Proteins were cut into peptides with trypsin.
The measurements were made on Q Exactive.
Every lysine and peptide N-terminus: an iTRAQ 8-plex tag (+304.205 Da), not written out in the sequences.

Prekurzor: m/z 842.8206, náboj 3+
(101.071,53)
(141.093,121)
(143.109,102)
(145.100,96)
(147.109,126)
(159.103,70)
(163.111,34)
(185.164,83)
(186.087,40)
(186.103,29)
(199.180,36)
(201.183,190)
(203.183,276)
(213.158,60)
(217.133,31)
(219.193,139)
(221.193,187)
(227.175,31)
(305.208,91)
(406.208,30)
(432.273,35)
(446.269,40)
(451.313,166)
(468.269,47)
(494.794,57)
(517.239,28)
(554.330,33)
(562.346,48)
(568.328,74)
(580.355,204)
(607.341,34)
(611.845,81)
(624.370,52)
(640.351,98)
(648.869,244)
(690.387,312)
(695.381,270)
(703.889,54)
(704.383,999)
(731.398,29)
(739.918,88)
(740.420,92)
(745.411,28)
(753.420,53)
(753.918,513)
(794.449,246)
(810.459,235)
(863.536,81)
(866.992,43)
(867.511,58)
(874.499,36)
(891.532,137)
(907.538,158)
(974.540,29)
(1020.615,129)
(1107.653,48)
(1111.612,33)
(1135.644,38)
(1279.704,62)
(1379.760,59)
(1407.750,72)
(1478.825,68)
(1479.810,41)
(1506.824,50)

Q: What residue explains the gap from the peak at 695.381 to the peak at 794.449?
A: Between the peaks lies a gap of 99.068, matching valine (V), for which the residue mass is 99.068.

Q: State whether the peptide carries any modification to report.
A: No modification to report.

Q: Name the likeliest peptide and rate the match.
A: YRPGLPFSGQVLLVDEK (near certain)

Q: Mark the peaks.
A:
101.071 Q immonium
185.164 int. VL-CO
186.087 int. GQ
199.180 int. LL-CO
213.158 int. VL
227.175 int. LL
305.208 tag ion
446.269 b5^2
451.313 y1
468.269 b1
494.794 b6^2
517.239 int. PFSGQ
562.346 y2-H2O
568.328 b7^2
580.355 y2
607.341 b2-NH3
611.845 b8^2
624.370 b2
640.351 b9^2
695.381 y3
704.383 b10^2
745.411 b11-NH3^2
753.918 b11^2
794.449 y4
810.459 b12^2
863.536 a5
866.992 b13^2
874.499 b5-NH3
891.532 b5
907.538 y5
1020.615 y6
1107.653 a7
1135.644 b7
1279.704 b9
1379.760 a10
1407.750 b10
1478.825 a11
1506.824 b11

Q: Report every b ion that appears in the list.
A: b1, b2, b5, b6, b7, b8, b9, b10, b11, b12 and b13.

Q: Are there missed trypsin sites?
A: The peptide contains none.

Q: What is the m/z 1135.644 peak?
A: m/z 1135.644 represents b7, namely the first 7 residues (YRPGLPF), charge 1+.